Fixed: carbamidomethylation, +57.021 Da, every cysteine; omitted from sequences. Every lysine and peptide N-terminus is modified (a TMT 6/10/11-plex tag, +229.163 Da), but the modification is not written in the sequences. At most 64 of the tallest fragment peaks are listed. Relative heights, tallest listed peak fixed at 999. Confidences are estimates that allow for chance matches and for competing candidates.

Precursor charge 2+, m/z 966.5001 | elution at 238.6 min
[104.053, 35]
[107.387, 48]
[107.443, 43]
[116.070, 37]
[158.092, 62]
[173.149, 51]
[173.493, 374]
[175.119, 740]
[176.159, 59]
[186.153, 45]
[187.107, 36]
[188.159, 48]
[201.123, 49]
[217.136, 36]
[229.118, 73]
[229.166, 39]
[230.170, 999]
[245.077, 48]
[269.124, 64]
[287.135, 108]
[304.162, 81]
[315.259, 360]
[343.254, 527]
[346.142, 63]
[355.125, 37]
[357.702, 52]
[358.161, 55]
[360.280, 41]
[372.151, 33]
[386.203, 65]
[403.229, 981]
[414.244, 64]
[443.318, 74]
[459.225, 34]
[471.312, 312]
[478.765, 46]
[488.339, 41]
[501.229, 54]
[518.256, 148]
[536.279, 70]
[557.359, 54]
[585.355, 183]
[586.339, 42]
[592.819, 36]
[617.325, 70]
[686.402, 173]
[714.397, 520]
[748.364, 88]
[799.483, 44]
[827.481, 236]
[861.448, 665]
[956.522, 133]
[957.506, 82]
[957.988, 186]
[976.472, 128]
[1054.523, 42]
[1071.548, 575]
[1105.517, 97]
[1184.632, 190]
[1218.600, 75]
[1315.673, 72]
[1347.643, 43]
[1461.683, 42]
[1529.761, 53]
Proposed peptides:
* LQNEIEDLMVDVER: confident
Chemical formula: C79[13C]4H139N20[15N]O29S; Calculated mass: 1930.9873 Da; Precursor error: -0.8 ppm; Share of listed intensity explained: 86%; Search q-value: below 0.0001; Precursor neutral mass: 1930.986 Da
Peak identities: 104.053 immonium M | 158.092 y1-NH3 | 175.119 y1 | 201.123 int. DL-CO | 229.118 int. DL | 230.170 cleaved tag | 245.077 int. ED | 287.135 y2-NH3 | 304.162 y2 | 315.259 a1 | 343.254 b1 | 346.142 int. MVD | 358.161 int. IED | 372.151 int. QNE | 386.203 y3-NH3 | 403.229 y3 | 443.318 a2 | 459.225 int. DLMV | 471.312 b2 | 501.229 y4-NH3 | 518.256 y4 | 557.359 a3 | 585.355 b3 | 617.325 y5 | 686.402 a4 | 714.397 b4 | 748.364 y6 | 799.483 a5 | 827.481 b5 | 861.448 y7 | 956.522 b6 | 957.988 p-NH3^2 | 976.472 y8 | 1054.523 b7-NH3 | 1071.548 b7 | 1105.517 y9 | 1184.632 b8 | 1218.600 y10 | 1315.673 b9 | 1347.643 y11 | 1461.683 y12 | 1529.761 b11

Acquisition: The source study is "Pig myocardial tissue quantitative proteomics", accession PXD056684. Source organism: Sus scrofa domesticus. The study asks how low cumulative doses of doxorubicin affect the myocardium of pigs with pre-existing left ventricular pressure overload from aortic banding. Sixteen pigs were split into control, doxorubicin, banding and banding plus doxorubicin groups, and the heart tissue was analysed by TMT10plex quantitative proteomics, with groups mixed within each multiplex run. The sample: strain: Large White; material: myocardial tissue. Digestion enzyme: trypsin. Note that the data were acquired on Orbitrap Fusion with HCD fragmentation.